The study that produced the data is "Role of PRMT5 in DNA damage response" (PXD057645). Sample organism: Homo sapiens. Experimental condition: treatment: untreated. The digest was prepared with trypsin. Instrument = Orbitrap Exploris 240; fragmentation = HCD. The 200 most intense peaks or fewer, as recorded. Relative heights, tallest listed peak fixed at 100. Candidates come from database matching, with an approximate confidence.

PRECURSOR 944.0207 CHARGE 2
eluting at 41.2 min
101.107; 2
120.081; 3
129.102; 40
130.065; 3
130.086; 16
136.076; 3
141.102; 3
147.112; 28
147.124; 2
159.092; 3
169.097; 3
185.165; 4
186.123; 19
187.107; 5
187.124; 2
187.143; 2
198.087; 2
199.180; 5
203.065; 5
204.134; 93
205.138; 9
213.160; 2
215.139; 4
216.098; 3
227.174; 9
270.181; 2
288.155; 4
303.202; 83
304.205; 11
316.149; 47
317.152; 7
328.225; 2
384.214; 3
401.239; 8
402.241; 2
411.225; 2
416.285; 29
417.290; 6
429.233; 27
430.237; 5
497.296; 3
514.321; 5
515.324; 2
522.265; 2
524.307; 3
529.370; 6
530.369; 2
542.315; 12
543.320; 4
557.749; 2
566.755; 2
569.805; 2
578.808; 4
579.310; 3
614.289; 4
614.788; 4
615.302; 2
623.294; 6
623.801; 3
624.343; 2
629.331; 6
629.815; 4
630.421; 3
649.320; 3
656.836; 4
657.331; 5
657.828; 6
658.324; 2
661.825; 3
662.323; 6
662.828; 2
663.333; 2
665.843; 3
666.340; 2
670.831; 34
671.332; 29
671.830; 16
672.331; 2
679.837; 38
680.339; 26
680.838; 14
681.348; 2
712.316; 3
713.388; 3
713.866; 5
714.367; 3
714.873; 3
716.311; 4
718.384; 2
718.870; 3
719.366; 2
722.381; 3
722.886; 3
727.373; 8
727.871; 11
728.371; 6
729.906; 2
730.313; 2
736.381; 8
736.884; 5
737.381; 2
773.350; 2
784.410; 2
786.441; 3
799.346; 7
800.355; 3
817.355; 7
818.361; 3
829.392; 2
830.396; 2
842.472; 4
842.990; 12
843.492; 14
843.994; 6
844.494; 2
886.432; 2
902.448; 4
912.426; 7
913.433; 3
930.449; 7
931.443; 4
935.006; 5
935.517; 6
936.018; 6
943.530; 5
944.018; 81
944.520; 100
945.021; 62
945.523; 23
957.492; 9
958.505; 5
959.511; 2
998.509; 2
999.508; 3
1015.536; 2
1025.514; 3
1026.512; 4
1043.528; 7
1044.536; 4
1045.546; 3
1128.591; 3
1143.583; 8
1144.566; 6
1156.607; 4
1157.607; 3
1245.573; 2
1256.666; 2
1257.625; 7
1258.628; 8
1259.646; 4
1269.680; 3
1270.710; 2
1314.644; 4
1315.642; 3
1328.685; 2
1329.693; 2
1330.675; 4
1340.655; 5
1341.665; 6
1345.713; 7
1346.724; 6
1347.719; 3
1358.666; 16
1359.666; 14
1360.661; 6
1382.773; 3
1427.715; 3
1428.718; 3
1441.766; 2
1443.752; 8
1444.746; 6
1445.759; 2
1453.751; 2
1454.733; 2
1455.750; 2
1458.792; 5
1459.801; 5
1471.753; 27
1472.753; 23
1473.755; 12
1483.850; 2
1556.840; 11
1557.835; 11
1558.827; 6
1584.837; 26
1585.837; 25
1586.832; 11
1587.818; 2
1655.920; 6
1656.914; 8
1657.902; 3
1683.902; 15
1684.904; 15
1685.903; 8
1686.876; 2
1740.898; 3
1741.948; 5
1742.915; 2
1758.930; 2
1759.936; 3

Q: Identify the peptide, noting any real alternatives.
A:
#1 SDLLLSGRDWNTLIVGK (99%)

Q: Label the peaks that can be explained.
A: 147.112 [y1+]; 204.134 [y2+]; 303.202 [y3+]; 416.285 [y4+]; 529.370 [y5+]; 630.421 [y6+]; 1345.713 [y12+]; 1458.792 [y13+]; 729.906 [y13++]; 786.441 [y14++]; 842.990 [y15++]; 203.065 [b2+]; 316.149 [b3+]; 429.233 [b4+]; 542.315 [b5+]; 842.472 [b8+]; 957.492 [b9+]; 1143.583 [b10+]; 1257.625 [b11+]; 1358.666 [b12+]; 679.837 [b12++]; 1471.753 [b13+]; 736.381 [b13++]; 1584.837 [b14+]; 1683.902 [b15+]; 129.102 [y1-H2O+]; 130.086 [y1-NH3+]; 186.123 [y2-H2O+]; 187.107 [y2-NH3+]; 1328.685 [y12-NH3+]; 1441.766 [y13-NH3+]; 411.225 [b4-H2O+]; 524.307 [b5-H2O+]; 1340.655 [b12-H2O+]; 670.831 [b12-H2O++]; 1453.751 [b13-H2O+]; 1454.733 [b13-NH3+]; 727.373 [b13-H2O++]; 727.871 [b13-NH3++]; 784.410 [b14-NH3++]; 288.155 [a3+]; 401.239 [a4+]; 514.321 [a5+]; 1330.675 [a12+]; 1443.752 [a13+]; 1556.840 [a14+]; 935.006 [p-H2O++]; 944.018 [p++]; 185.165 [internal IV-CO]; 187.143 [internal TL-CO]; 198.087 [internal NT-H2O]; 199.180 [internal LL-CO]; 213.160 [internal IV]; 215.139 [internal TL]; 216.098 [internal NT]; 227.174 [internal LL]; 270.181 [internal IVG]; 328.225 [internal TLI]; 101.107 [immonium K]; 159.092 [immonium W]; 187.124 [y2-H2O+ 13C]; 205.138 [y2+ 13C]; 304.205 [y3+ 13C]; 317.152 [b3+ 13C]; 402.241 [a4+ 13C]; 417.290 [y4+ 13C]; 430.237 [b4+ 13C]; 515.324 [a5+ 13C]; 530.369 [y5+ 13C]; 543.320 [b5+ 13C]; 671.332 [b12-H2O++ 13C]; 671.830 [b12-H2O++ 13C2]; 672.331 [b12-H2O++ 13C3]; 680.339 [b12++ 13C]; 680.838 [b12++ 13C2]; 728.371 [b13-NH3++ 13C]; 736.884 [b13++ 13C]; 737.381 [b13++ 13C2]; 843.492 [y15++ 13C]; 843.994 [y15++ 13C2]; 844.494 [y15++ 13C3]; 944.520 [p++ 13C]; 945.021 [p++ 13C2]; 945.523 [p++ 13C3]; 1258.628 [b11+ 13C]; 1329.693 [y12-NH3+ 13C]; 1341.665 [b12-H2O+ 13C]; 1346.724 [y12+ 13C]; 1347.719 [y12+ 13C2]; 1359.666 [b12+ 13C]; 1360.661 [b12+ 13C2]; 1444.746 [a13+ 13C]; 1445.759 [a13+ 13C2]; 1459.801 [y13+ 13C]; 1472.753 [b13+ 13C]; 1473.755 [b13+ 13C2]; 1557.835 [a14+ 13C]; 1558.827 [a14+ 13C2]; 1585.837 [b14+ 13C]; 1586.832 [b14+ 13C2]; 1684.904 [b15+ 13C]; 1685.903 [b15+ 13C2]